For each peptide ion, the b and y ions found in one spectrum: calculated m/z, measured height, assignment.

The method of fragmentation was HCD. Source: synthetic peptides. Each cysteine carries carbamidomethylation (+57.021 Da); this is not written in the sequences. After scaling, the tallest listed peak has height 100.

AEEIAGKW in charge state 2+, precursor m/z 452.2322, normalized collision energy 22
mass=201.087 | ab=96 | ann=b2
mass=205.097 | ab=17 | ann=y1
mass=330.130 | ab=55 | ann=b3
mass=333.192 | ab=14 | ann=y2
mass=352.192 | ab=15 | ann=y6^2
mass=390.214 | ab=36 | ann=y3
mass=416.714 | ab=7 | ann=y7^2
mass=443.214 | ab=38 | ann=b4
mass=461.251 | ab=70 | ann=y4
mass=514.251 | ab=17 | ann=b5
mass=574.335 | ab=50 | ann=y5
mass=699.367 | ab=15 | ann=b7
mass=703.377 | ab=100 | ann=y6

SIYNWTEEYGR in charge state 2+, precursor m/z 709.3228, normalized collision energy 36
mass=175.119 | ab=14 | ann=y1
mass=201.123 | ab=35 | ann=b2
mass=232.140 | ab=15 | ann=y2
mass=364.187 | ab=7 | ann=b3
mass=395.204 | ab=40 | ann=y3
mass=478.230 | ab=3 | ann=b4
mass=524.246 | ab=32 | ann=y4
mass=653.289 | ab=43 | ann=y5
mass=664.309 | ab=2 | ann=b5
mass=754.337 | ab=100 | ann=y6
mass=940.416 | ab=68 | ann=y7
mass=1054.459 | ab=55 | ann=y8
mass=1217.522 | ab=49 | ann=y9

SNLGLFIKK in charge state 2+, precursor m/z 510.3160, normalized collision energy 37
mass=147.113 | ab=23 | ann=y1
mass=202.082 | ab=100 | ann=b2
mass=275.208 | ab=34 | ann=y2
mass=315.166 | ab=5 | ann=b3
mass=372.188 | ab=2 | ann=b4
mass=388.292 | ab=13 | ann=y3
mass=409.779 | ab=3 | ann=y7^2
mass=466.800 | ab=1 | ann=y8^2
mass=535.360 | ab=18 | ann=y4
mass=648.444 | ab=10 | ann=y5
mass=705.466 | ab=51 | ann=y6
mass=818.550 | ab=19 | ann=y7
mass=932.593 | ab=1 | ann=y8

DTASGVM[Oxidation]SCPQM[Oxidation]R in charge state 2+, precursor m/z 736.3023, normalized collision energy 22
mass=175.119 | ab=9 | ann=y1
mass=217.082 | ab=6 | ann=b2
mass=288.119 | ab=10 | ann=b3
mass=322.154 | ab=8 | ann=y2
mass=375.151 | ab=17 | ann=b4
mass=432.173 | ab=8 | ann=b5
mass=450.213 | ab=3 | ann=y3
mass=471.186 | ab=5 | ann=y7^2
mass=520.720 | ab=6 | ann=y8^2
mass=531.241 | ab=31 | ann=b6
mass=547.266 | ab=100 | ann=y4
mass=549.230 | ab=16 | ann=y9^2
mass=592.746 | ab=77 | ann=y10^2
mass=628.265 | ab=60 | ann=y11^2
mass=678.276 | ab=22 | ann=b7
mass=678.789 | ab=5 | ann=y12^2
mass=707.296 | ab=27 | ann=y5
mass=765.308 | ab=13 | ann=b8
mass=794.328 | ab=50 | ann=y6
mass=925.339 | ab=32 | ann=b9
mass=941.364 | ab=75 | ann=y7
mass=1040.432 | ab=11 | ann=y8
mass=1097.454 | ab=36 | ann=y9
mass=1150.450 | ab=4 | ann=b11
mass=1184.486 | ab=14 | ann=y10
mass=1255.523 | ab=3 | ann=y11
mass=1297.486 | ab=6 | ann=b12

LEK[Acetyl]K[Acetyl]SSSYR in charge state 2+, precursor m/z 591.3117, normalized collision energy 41
mass=175.119 | ab=39 | ann=y1
mass=243.134 | ab=11 | ann=b2
mass=338.182 | ab=8 | ann=y2
mass=413.239 | ab=10 | ann=b3
mass=425.214 | ab=10 | ann=y3
mass=470.248 | ab=5 | ann=y7^2
mass=512.246 | ab=24 | ann=y4
mass=599.278 | ab=100 | ann=y5
mass=769.384 | ab=73 | ann=y6
mass=939.489 | ab=51 | ann=y7
mass=1068.532 | ab=13 | ann=y8

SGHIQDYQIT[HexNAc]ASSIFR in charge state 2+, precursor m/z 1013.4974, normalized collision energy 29
mass=175.119 | ab=7 | ann=y1
mass=282.120 | ab=100 | ann=b3
mass=322.187 | ab=7 | ann=y2
mass=395.204 | ab=63 | ann=b4
mass=435.271 | ab=2 | ann=y3
mass=522.303 | ab=6 | ann=y4
mass=523.262 | ab=32 | ann=b5
mass=609.336 | ab=14 | ann=y5
mass=638.289 | ab=32 | ann=b6
mass=680.373 | ab=16 | ann=y6
mass=801.353 | ab=19 | ann=b7
mass=929.411 | ab=25 | ann=b8
mass=941.471 | ab=5 | ann=y14^2
mass=984.500 | ab=14 | ann=y7
mass=1042.495 | ab=22 | ann=b9
mass=1097.584 | ab=11 | ann=y8
mass=1225.642 | ab=10 | ann=y9
mass=1388.706 | ab=14 | ann=y10
mass=1503.733 | ab=16 | ann=y11
mass=1631.791 | ab=22 | ann=y12
mass=1744.875 | ab=6 | ann=y13

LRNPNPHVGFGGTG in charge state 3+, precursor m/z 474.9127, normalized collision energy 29
mass=177.087 | ab=23 | ann=y2
mass=234.108 | ab=1 | ann=y3
mass=270.192 | ab=3 | ann=b2
mass=298.169 | ab=14 | ann=b5^2
mass=346.696 | ab=7 | ann=b6^2
mass=384.235 | ab=13 | ann=b3
mass=415.225 | ab=63 | ann=b7^2
mass=464.759 | ab=43 | ann=b8^2
mass=493.270 | ab=40 | ann=b9^2
mass=566.804 | ab=23 | ann=b10^2
mass=595.331 | ab=93 | ann=b5
mass=623.826 | ab=100 | ann=b12^2
mass=674.349 | ab=5 | ann=b13^2
mass=692.384 | ab=3 | ann=b6
mass=829.443 | ab=13 | ann=b7
mass=928.511 | ab=3 | ann=b8

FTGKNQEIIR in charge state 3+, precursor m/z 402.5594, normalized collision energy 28
mass=175.119 | ab=18 | ann=y1
mass=249.123 | ab=13 | ann=b2
mass=288.203 | ab=23 | ann=y2
mass=401.287 | ab=31 | ann=y3
mass=450.767 | ab=24 | ann=y7^2
mass=479.277 | ab=81 | ann=y8^2
mass=529.801 | ab=100 | ann=y9^2
mass=548.283 | ab=2 | ann=b5
mass=658.388 | ab=23 | ann=y5
mass=676.341 | ab=1 | ann=b6
mass=772.431 | ab=66 | ann=y6
mass=805.384 | ab=1 | ann=b7
mass=900.526 | ab=2 | ann=y7

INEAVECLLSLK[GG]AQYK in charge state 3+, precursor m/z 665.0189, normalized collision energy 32
mass=147.113 | ab=26 | ann=y1
mass=228.134 | ab=46 | ann=b2
mass=310.176 | ab=24 | ann=y2
mass=357.177 | ab=15 | ann=b3
mass=428.214 | ab=8 | ann=b4
mass=438.235 | ab=12 | ann=y3
mass=509.272 | ab=40 | ann=y4
mass=656.325 | ab=8 | ann=b6
mass=669.366 | ab=8 | ann=y10^2
mass=733.887 | ab=9 | ann=y11^2
mass=751.410 | ab=56 | ann=y5
mass=783.421 | ab=9 | ann=y12^2
mass=816.356 | ab=13 | ann=b7
mass=818.940 | ab=10 | ann=y13^2
mass=864.494 | ab=33 | ann=y6
mass=883.461 | ab=13 | ann=y14^2
mass=951.526 | ab=100 | ann=y7
mass=1064.610 | ab=60 | ann=y8
mass=1177.694 | ab=20 | ann=y9
mass=1337.725 | ab=16 | ann=y10
mass=1466.767 | ab=17 | ann=y11